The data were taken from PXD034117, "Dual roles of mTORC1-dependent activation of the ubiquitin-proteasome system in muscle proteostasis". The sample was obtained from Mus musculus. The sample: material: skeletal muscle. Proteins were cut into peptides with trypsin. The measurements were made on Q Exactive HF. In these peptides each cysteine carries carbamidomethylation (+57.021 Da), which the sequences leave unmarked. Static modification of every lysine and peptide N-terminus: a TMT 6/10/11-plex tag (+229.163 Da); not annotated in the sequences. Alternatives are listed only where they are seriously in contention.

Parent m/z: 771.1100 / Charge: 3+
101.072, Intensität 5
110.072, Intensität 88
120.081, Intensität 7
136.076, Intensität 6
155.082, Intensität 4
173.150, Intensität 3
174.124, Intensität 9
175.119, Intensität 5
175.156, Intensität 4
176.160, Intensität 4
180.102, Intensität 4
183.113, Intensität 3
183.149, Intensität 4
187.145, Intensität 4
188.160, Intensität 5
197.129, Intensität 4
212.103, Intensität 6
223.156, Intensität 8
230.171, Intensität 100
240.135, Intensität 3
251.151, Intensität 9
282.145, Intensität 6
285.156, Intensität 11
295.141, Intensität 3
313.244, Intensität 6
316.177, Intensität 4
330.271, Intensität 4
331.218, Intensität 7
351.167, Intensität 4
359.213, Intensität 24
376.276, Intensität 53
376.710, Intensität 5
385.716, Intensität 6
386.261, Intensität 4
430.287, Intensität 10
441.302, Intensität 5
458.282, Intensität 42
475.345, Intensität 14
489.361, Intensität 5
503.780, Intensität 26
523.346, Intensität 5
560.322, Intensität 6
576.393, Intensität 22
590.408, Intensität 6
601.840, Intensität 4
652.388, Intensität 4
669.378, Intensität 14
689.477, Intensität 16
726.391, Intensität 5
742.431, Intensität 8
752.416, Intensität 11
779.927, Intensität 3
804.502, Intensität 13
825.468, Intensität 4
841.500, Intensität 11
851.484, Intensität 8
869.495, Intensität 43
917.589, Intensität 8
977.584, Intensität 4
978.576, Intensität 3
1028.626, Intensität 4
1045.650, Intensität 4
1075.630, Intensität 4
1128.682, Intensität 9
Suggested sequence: EVPNTVHLM[Oxidation]QLDITVK
How sure: 0.99
Mods: oxidation on M9 | Elemental formula: C97[13C]8H177N23[15N]2O30S | Theoretical neutral mass: 2310.3023 Da | Precursor mass error: +2.5 ppm | Matched intensity: 76% | Bond coverage: 13 of 15 | Protein: NADH dehydrogenase [ubiquinone] 1 alpha subcomplex subunit 6 (Ndufa6, Q9CQZ5) | Position in protein: 45-60 | Taxon: Mus musculus | Observed mass: 2310.308 Da | Order not shown by the fragments: P3-N4, T5-V6
Peak identities: 101.072 -> Imm-Q, 110.072 -> Imm-H, 197.129 -> int. VP, 212.103 -> int. PN, 223.156 -> int. HL-CO, 230.171 -> tag ion, 251.151 -> int. HL, 331.218 -> a1, 359.213 -> b1, 376.276 -> y1, 430.287 -> a2, 458.282 -> b2, 475.345 -> y2, 503.780 -> b7^2, 560.322 -> b8^2, 576.393 -> y3, 669.378 -> b4, 689.477 -> y4, 752.416 -> b5-H2O, 804.502 -> y5, 841.500 -> a6, 851.484 -> b6-H2O, 869.495 -> b6, 917.589 -> y6, 1028.626 -> y7-NH3, 1045.650 -> y7, 1128.682 -> y8-CH4SO